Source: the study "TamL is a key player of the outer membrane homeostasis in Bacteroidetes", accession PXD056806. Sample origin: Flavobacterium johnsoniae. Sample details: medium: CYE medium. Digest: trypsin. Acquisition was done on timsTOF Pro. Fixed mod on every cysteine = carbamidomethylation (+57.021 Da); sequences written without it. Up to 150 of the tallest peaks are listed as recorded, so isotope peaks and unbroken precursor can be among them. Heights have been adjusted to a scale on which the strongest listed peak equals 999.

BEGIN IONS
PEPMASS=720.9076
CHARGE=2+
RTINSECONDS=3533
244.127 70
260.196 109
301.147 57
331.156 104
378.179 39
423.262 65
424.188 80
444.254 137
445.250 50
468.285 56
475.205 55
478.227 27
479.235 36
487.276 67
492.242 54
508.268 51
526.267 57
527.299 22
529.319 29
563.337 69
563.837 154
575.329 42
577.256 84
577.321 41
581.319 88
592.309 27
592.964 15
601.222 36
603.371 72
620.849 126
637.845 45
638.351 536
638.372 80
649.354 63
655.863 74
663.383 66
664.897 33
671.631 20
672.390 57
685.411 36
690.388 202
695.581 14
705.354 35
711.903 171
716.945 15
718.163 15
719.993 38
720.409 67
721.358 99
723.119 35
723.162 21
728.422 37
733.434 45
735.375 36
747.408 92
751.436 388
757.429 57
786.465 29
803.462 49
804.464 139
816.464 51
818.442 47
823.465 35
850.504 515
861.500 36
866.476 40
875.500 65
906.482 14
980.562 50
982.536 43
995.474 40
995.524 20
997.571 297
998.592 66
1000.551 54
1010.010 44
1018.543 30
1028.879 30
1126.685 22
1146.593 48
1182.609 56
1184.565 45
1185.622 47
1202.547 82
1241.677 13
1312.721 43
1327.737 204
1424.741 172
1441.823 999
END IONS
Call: ISDKFVIGGTYLK 99%
Theoretical neutral mass: 1439.8024 Da | Precursor error: -1.2 ppm | Explained intensity: 41% | Cleavages seen: 10 of 12 | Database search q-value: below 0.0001 | From protein: Protein involved in gliding motility SprA (SAMN05444388_101261, A0A1M5G5I4) | Neutral mass: 1439.801 Da
Matched peaks: 260.20: y2, 423.26: y3, 581.32: y5, 638.35: y6, 751.44: y7, 850.50: y8, 997.57: y9, 563.34: y10²⁺, 620.85: y11²⁺, 1327.74: y12, 690.39: b6, 803.46: b7, 1018.54: b10, 733.43: y7-H2O, 980.56: y9-NH3, 655.86: y12-NH3²⁺, 1000.55: b10-H2O, 711.90: prec-H2O²⁺, 244.13: internal DK, 478.23: internal SDKF